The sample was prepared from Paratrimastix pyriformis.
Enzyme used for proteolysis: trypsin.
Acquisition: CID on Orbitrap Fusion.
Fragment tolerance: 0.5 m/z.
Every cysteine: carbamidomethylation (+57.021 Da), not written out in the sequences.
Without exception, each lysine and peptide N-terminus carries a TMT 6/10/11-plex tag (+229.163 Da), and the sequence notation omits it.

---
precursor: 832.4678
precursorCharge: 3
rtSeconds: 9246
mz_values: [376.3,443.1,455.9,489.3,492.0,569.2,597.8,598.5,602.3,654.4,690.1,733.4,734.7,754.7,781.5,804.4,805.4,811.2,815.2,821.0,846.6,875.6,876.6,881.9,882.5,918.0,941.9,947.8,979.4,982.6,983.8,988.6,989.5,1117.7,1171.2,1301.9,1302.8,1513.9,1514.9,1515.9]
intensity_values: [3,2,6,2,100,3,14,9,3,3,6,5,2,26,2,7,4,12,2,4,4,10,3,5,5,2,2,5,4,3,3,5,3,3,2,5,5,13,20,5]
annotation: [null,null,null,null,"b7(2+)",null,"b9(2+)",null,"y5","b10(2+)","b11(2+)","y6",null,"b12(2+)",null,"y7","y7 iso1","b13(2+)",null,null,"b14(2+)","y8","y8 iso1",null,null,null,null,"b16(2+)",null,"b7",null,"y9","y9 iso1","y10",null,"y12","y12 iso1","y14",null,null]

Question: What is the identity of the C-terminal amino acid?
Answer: Arginine, symbol R.

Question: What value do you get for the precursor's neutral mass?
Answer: That works out to 2494.382 Da: (m/z − 1.00728) × 3.

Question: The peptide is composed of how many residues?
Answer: It has 21 residues.

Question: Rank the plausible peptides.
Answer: LSRPLADPDLAEIAAMVNTLR, 0.99

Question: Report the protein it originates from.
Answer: Dynein heavy chain 8 (PAPYR_5947, A0ABQ8ULL9), residues 654 to 674.